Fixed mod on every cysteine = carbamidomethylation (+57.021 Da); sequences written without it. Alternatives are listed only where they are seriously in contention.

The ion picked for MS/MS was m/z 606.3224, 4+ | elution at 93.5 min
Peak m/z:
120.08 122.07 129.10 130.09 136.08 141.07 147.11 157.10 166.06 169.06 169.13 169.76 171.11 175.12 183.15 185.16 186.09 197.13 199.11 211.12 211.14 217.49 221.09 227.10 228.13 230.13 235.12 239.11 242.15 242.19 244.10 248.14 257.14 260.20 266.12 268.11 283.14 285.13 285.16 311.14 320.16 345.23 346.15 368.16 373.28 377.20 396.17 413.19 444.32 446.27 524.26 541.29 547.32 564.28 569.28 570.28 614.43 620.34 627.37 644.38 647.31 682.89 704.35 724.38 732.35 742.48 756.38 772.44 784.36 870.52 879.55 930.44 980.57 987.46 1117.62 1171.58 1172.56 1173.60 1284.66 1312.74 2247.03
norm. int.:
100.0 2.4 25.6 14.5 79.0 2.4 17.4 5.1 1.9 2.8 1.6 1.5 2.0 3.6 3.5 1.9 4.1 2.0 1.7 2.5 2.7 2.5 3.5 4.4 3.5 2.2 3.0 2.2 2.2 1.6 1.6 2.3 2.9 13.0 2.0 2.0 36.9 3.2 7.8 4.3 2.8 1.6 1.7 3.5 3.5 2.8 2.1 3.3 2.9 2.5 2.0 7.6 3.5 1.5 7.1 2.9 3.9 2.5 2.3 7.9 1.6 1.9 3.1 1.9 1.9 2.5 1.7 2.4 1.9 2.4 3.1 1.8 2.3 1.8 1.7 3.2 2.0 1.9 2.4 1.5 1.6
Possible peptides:
1. FYGVQFHPEVTHTHQGLAILK (confident)
Elemental formula: C114H168N30O29 | Error: +0.5 ppm | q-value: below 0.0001
Labelled peaks: 147.11 = y1, 260.20 = y2, 373.28 = y3, 444.32 = y4, 614.43 = y6, 742.48 = y7, 879.55 = y8, 980.57 = y9, 772.44 = y14²⁺, 311.14 = b2, 368.16 = b3, 129.10 = y1-H2O, 130.09 = y1-NH3, 242.19 = y2-H2O, 283.14 = a2, 157.10 = GV internal, 171.11 = GL internal, 186.09 = QG internal, 199.11 = PE-CO internal, 211.12 = TH-CO internal, 221.09 = YG internal, 227.10 = PE internal, 228.13 = VQ internal, 235.12 = HP internal, 239.11 = TH internal, 242.15 = GLA internal, 266.12 = HQ internal, 285.16 = GVQ internal, 320.16 = YGV internal, 413.19 = QFH internal, 564.28 = PEVTH internal, 120.08 = immonium F, 136.08 = immonium Y

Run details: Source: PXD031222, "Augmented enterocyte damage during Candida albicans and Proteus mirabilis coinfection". Organisms in this study: Candida albicans and Proteus mirabilis HI4320. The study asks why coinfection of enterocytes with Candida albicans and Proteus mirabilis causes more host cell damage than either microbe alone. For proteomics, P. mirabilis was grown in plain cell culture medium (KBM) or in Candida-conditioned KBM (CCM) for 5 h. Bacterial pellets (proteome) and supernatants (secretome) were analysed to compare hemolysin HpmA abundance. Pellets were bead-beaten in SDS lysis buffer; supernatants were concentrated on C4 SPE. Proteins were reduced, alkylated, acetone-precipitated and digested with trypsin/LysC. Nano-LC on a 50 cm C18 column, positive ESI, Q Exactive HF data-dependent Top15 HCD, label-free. The sample: strain: HI4320; medium: KBM cell culture medium; treatment: none (unconditioned medium); time: 5 h. Proteins were proteolysed with trypsin. The instrument was Q Exactive HF.